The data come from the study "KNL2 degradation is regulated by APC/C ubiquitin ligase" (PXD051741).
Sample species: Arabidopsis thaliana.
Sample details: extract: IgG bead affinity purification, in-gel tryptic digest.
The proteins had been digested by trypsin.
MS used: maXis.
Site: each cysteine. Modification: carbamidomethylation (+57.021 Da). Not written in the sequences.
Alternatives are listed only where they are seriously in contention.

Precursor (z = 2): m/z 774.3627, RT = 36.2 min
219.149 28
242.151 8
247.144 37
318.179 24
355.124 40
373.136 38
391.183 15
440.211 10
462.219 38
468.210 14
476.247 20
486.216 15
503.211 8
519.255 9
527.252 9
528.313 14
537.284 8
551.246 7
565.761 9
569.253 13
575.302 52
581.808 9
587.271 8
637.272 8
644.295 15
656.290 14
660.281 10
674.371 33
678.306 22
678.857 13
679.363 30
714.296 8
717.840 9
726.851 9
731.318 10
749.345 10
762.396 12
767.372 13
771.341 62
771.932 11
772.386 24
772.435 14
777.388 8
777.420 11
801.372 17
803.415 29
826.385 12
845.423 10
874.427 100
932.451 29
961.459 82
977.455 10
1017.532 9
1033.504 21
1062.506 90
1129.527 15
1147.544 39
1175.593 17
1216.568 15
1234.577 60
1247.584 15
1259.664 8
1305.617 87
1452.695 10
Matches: {"EDQLTSPVSDSVDR": "99%"}
Formula: C62H102N18O28; Intensity explained: 33%; Backbone bonds with an ion: 6 of 13; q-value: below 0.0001; Stretches of unproven order: E1-Q3, P7-V8, S9-D10, S11-R14
Marked peaks: 476.25 (y4); 678.31 (y6 +SD); 874.43 (y8 +PV); 961.46 (y9 +S); 1062.51 (y10 +T); 1175.59 (y11 +L); 373.14 (b3 +EDQ); 486.22 (b4 +L); 587.27 (b5 +T); 355.12 (b3-H2O); 468.21 (b4-H2O); 569.25 (b5-H2O); 656.29 (b6-H2O)